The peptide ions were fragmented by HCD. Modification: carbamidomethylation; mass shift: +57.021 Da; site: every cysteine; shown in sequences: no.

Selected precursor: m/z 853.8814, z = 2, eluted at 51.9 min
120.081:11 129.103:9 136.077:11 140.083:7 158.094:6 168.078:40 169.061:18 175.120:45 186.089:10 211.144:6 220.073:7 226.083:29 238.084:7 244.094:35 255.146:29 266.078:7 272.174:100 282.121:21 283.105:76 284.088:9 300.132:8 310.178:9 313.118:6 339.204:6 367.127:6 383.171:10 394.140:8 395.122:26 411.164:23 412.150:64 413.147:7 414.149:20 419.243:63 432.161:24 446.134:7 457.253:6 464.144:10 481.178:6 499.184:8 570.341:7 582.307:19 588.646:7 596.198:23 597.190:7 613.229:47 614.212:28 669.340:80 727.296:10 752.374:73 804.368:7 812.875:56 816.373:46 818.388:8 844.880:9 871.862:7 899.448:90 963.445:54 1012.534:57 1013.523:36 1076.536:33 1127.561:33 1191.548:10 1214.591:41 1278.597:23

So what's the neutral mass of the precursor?
Using (m/z − 1.00728) × 2, the mass is 1705.748 Da.

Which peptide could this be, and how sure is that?
QGNESDLFM[Oxidation]SYFPR
Estimated probability: 99%
Alternatives: none

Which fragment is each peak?
120.081 -> immonium F; 136.077 -> immonium Y; 158.094 -> a2; 168.078 -> b2-H2O; 169.061 -> b2-NH3; 175.120 -> y1; 186.089 -> b2; 226.083 -> int. NE-H2O; 244.094 -> int. NE; 255.146 -> y2-NH3; 272.174 -> y2; 282.121 -> b3-H2O; 283.105 -> b3-NH3; 300.132 -> b3; 411.164 -> b4-H2O; 412.150 -> b4-NH3; 419.243 -> y3; 499.184 -> b5-NH3; 582.307 -> y4; 613.229 -> b6-H2O; 614.212 -> b6-NH3; 669.340 -> y5; 727.296 -> b7-NH3; 752.374 -> y6-CH4SO; 816.373 -> y6; 844.880 -> precursor-H2O^2; 899.448 -> y7-CH4SO; 963.445 -> y7; 1012.534 -> y8-CH4SO; 1076.536 -> y8; 1127.561 -> y9-CH4SO; 1191.548 -> y9; 1214.591 -> y10-CH4SO; 1278.597 -> y10

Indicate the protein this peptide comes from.
Macrophage-capping protein (CAPG, P40121), residues 99 to 112.

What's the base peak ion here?
You are looking at y2 at m/z 272.174, which corresponds to the last 2 residues (PR), charge 1+.